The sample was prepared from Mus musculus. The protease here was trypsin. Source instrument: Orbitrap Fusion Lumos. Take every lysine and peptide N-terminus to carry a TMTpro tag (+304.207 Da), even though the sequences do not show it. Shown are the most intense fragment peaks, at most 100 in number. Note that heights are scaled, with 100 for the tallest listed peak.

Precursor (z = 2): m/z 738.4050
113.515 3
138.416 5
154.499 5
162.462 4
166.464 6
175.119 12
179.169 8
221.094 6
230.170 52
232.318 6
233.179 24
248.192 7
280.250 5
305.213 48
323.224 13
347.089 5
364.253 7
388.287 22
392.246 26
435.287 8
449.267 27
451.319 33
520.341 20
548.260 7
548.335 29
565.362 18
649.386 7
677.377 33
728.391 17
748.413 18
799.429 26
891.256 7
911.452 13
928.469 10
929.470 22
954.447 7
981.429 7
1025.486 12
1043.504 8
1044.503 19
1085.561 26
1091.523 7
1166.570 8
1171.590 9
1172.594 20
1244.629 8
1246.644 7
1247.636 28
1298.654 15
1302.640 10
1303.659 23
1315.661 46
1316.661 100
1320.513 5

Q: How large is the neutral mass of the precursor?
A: First m/z − 1.00728, then × 2: 1474.795 Da.

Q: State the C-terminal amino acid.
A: Lysine, written K.

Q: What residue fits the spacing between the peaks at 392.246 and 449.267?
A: With a residue mass of 57.021, glycine (G) matches the gap of 57.021.

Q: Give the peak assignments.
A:
- y1+, 451.319
- y2+, 565.362
- y3+, 728.391
- y4+, 799.429
- y5+, 928.469
- b1+, 392.246
- b2+, 449.267
- b3+, 548.335
- b4+, 677.377
- b5+, 748.413
- b6+, 911.452
- b7+, 1025.486
- a1+, 364.253
- a3+, 520.341
- a4+, 649.386
- tag ion, 305.213

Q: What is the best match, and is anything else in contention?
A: SGVEAM[+31.9898]NK (90%)

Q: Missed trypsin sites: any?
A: None present.

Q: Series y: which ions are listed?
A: y1, y2, y3, y4 and y5.

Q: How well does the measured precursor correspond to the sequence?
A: Error in ppm: +0.5 (calculated m/z 738.4046).

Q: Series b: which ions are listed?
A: b1, b2, b3, b4, b5, b6 and b7.